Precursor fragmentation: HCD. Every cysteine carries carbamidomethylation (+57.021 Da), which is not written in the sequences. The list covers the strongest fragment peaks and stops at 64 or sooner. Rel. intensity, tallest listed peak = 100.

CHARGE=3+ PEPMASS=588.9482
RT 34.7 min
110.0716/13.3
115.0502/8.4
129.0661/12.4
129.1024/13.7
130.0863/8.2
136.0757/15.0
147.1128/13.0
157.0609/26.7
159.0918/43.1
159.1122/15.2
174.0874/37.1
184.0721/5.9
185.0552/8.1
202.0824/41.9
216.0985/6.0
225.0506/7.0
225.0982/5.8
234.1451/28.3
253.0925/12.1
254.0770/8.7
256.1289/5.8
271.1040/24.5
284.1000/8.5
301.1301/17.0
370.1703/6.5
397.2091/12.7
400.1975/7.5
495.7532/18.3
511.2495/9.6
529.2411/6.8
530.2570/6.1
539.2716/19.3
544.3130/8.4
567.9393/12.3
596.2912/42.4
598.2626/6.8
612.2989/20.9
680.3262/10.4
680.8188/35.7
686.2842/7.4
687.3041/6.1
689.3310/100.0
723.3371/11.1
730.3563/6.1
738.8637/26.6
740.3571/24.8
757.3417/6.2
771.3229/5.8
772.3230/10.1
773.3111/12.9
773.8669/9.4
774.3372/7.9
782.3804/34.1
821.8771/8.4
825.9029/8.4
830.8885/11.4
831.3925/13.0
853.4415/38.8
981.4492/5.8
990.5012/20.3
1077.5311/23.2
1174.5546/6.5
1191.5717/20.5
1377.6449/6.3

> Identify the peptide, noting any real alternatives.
{"NSSVWNSHLQTNYSK": "99%"}

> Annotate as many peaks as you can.
imm. H	110.07
y_1-H2O	129.10
y_1-NH3	130.09
imm. Y	136.08
y_1	147.11
imm. W	159.09
a_2	174.09
b_2-H2O	184.07
b_2-NH3	185.06
b_2	202.08
int. TN	216.10
int. SH	225.10
y_2	234.15
y_4++	256.13
b_3-H2O	271.10
int. WN	301.13
b_4-H2O	370.17
y_3	397.21
int. VWN	400.20
y_8++	495.75
y_4	511.25
y_9++	539.27
y_10++	596.29
y_5	612.30
y_11-H2O++	680.33
y_11-NH3++	680.82
y_11++	689.33
y_6-NH3	723.34
y_12-NH3++	730.36
y_12++	738.86
y_6	740.36
b_13-H2O++	757.34
y_13-NH3++	773.87
y_13++	782.38
y_14++	825.90
y_7	853.44
y_8	990.50
y_9	1077.53
y_10-NH3	1174.55
y_10	1191.57
y_11	1377.64

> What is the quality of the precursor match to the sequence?
theoretical_mz=588.9482; error=0.0 ppm.

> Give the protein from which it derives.
N-terminal EF-hand calcium-binding protein 1 (NECAB1, Q8N987), residues 307 to 321.

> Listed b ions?
b2.

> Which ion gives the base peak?
For m/z 689.3310, the assignment is y_11++: the last 11 residues (WNSHLQTNYSK), charge 2+.